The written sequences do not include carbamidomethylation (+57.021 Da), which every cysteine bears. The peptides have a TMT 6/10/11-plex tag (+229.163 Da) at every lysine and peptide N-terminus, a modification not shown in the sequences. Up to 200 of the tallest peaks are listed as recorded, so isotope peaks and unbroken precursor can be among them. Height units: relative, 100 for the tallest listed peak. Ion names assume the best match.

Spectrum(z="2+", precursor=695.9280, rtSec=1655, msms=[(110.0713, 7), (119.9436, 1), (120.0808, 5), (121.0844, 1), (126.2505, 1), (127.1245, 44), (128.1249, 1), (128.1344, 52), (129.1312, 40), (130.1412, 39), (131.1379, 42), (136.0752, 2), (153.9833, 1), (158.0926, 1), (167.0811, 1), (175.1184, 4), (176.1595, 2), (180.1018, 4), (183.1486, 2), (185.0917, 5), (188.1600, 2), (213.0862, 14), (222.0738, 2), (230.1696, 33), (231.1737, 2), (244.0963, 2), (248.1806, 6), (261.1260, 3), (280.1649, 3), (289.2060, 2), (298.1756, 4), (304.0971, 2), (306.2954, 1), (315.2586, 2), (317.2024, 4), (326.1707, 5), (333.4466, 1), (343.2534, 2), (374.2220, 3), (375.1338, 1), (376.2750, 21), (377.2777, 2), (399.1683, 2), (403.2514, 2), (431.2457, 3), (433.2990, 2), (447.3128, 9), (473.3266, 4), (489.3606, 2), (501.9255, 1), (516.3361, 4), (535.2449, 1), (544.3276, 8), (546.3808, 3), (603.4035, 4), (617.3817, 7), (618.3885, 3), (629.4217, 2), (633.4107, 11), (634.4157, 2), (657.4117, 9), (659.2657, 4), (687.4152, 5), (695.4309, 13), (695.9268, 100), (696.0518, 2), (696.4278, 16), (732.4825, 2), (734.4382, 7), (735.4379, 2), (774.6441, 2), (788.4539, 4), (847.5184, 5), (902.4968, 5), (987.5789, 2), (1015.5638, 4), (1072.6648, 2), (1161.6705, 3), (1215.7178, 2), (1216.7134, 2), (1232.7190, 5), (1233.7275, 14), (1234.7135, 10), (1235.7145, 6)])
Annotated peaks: 127.12 reporter, 128.12 reporter, 128.13 reporter, 129.13 reporter, 130.14 reporter, 131.14 reporter, 230.17 cleaved tag, 231.17 cleaved tag iso1, 289.21 a1, 317.20 b1, 374.22 b2, 376.28 y1, 377.28 y1 iso1, 403.25 a3, 431.25 b3, 489.36 y2, 516.34 a4, 544.33 b4, 603.40 y3, 629.42 a5, 657.41 b5, 687.42 precursor-NH3^2, 695.93 precursor^2, 696.43 precursor^2 iso1, 734.44 y4, 735.44 y4 iso1, 788.45 b6, 847.52 y5, 902.50 b7, 987.58 a8, 1015.56 b8
What it could be:
1. SGGLLMNLK [99%]
Formula: C56[13C]8H113N13[15N]2O16S
Theoretical neutral mass: 1389.8420 Da
Precursor error: -0.4 ppm
Share of listed intensity explained: 70%
Cleavages seen: 8 of 8
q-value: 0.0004
Protein: Mediator of RNA polymerase II transcription subunit 1 (MED1, E1BUI5)
Residues: 216-224
Species: Gallus gallus
Measured neutral mass: 1389.841 Da

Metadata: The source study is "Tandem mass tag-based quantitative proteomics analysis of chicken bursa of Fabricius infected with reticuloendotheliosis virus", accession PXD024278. The sample was prepared from Gallus gallus. Recorded for this sample: strain: specific-pathogen-free chicken; material: bursa of Fabricius; fraction: 5. Digestion protease: trypsin. The mass spectrometer used was Q Exactive Plus, with HCD as the fragmentation method.